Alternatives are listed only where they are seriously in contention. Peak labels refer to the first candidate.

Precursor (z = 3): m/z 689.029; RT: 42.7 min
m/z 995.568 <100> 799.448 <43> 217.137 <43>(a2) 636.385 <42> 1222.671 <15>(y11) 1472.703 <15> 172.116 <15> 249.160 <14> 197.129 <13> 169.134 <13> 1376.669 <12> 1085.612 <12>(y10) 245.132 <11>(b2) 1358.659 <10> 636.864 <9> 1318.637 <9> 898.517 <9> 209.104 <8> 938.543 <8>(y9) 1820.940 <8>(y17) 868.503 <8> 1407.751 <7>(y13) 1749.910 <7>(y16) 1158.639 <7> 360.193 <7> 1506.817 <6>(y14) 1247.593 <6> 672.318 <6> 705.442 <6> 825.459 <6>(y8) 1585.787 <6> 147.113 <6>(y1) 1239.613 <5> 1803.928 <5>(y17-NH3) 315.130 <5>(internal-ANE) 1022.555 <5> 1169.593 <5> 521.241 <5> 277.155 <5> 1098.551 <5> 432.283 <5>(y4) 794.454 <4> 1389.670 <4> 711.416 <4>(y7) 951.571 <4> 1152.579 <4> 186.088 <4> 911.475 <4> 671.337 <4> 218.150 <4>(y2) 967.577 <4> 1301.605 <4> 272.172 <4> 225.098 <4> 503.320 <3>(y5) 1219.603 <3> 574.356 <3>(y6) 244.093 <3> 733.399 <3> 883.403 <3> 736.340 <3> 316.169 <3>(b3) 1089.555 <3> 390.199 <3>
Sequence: MLANEVNAHFINHAATIAK
Certainty: almost certain
Modifications: none
Elemental formula: C91H145N27O26S
Monoisotopic mass: 2064.0575 Da
Share of listed intensity explained: 26%
Source protein: Cache domain protein (TPHV1_210084, A0A0B7GYV9)
Protein positions: 53-71
Observed mass: 2064.065 Da
Order not shown by the fragments: M1-L2, N4-E5, N7-A8, T16-I17

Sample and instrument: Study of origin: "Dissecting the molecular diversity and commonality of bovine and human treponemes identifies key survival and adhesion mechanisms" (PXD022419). Sample details: organism: Treponema phagedenis; material: cell pellet. Proteolytic enzyme: trypsin. Instrument = Q Exactive.